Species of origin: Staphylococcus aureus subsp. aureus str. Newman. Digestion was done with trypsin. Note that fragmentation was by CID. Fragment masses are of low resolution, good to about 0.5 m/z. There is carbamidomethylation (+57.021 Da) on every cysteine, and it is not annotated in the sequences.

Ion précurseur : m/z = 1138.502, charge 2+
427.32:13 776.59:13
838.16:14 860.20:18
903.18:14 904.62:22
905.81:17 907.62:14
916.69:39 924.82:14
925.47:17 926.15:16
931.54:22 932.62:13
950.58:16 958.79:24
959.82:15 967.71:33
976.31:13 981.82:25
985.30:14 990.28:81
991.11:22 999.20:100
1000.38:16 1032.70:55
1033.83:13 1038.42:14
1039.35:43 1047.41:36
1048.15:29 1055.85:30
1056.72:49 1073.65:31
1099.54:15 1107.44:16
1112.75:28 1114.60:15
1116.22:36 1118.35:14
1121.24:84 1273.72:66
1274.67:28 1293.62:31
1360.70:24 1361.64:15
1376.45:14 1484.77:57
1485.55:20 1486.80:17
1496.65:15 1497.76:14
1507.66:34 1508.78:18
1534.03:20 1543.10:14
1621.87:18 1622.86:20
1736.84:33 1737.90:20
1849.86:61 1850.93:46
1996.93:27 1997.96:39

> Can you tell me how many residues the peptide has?
Its length is 19 residues.

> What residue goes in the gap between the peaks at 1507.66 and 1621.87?
The spacing comes out at 114.21. That corresponds to asparagine (N), residue mass 114.04.

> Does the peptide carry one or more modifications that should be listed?
No modification to report.

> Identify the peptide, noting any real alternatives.
- DNIYTHPTMAESFNDLFNF (confidence 0.99)

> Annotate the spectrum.
427.32 = y3 +FNF, 916.69 = y7, 967.71 = y16^2, 1073.65 = b9, 1273.72 = b11 +AE, 1360.70 = b12 +S, 1507.66 = b13 +F, 1621.87 = b14 +N, 1736.84 = b15 +D, 1849.86 = b16 +L, 1996.93 = b17 +F, 999.20 = b17^2, 1114.60 = y9-H2O, 925.47 = b8-NH3, 1274.67 = b11 iso1, 1361.64 = b12 iso1, 1508.78 = b13 iso1, 1622.86 = b14 iso1, 1737.90 = b15 iso1, 1850.93 = b16 iso1, 1997.96 = b17 iso1